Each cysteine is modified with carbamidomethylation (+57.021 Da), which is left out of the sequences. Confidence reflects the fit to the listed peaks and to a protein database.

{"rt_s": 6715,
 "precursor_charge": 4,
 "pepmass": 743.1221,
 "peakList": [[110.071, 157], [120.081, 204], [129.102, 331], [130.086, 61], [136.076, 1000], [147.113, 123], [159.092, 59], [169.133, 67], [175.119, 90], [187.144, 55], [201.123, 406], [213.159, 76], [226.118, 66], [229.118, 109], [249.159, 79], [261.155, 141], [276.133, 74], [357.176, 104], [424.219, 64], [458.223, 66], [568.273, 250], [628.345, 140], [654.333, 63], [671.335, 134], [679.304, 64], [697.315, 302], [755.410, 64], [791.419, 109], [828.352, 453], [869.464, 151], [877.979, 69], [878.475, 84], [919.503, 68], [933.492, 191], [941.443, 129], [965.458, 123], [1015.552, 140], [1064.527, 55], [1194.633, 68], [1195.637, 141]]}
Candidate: DIQTNVYIKHPVSLEQYLMEGSYNK (99%)
PTMs: none; Precursor mass error: -1.6 ppm; Backbone bonds with an ion: 13 of 24
Annotated peaks: 147.113 = y1 | 261.155 = y2 | 424.219 = y3 | 568.273 = y5 | 697.315 = y6 | 828.352 = y7 | 941.443 = y8 | 229.118 = b2 | 357.176 = b3 | 458.223 = b4 | 671.335 = b6 | 869.464 = b15++ | 933.492 = b16++ | 129.102 = y1-H2O | 130.086 = y1-NH3 | 679.304 = y6-H2O | 1194.633 = b10-H2O | 201.123 = a2 | 110.071 = imm H | 136.076 = imm Y

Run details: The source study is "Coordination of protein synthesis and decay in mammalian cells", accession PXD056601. Taxon: Mus musculus. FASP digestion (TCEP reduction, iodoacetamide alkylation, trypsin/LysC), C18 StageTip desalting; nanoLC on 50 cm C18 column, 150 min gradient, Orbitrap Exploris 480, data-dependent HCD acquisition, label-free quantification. Enzyme used for proteolysis: trypsin. Note that the data were acquired on Orbitrap Exploris 480 with HCD fragmentation.